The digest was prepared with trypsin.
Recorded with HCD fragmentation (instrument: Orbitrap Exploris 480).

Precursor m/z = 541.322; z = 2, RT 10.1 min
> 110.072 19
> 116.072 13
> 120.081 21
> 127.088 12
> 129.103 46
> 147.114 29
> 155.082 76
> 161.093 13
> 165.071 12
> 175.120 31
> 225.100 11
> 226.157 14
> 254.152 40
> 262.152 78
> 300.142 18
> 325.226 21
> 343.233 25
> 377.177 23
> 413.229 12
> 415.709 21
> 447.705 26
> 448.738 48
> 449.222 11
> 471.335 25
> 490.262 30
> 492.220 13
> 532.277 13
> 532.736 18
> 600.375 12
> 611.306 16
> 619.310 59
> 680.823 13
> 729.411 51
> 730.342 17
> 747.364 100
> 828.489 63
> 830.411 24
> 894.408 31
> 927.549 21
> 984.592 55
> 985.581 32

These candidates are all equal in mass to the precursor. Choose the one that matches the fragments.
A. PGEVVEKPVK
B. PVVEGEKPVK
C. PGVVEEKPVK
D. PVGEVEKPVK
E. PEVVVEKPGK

PGVVEEKPVK, labeled C.

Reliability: confident, 99%
Fragment matches: y1+ 147.114, y3+ 343.233, y4+ 471.335, y5+ 600.375, y6+ 729.411, y7+ 828.489, y8+ 927.549, y9+ 984.592, b2+ 155.082, b3+ 254.152, b6+ 611.306, y1-H2O+ 129.103, y3-H2O+ 325.226, a2+ 127.088, a3+ 226.157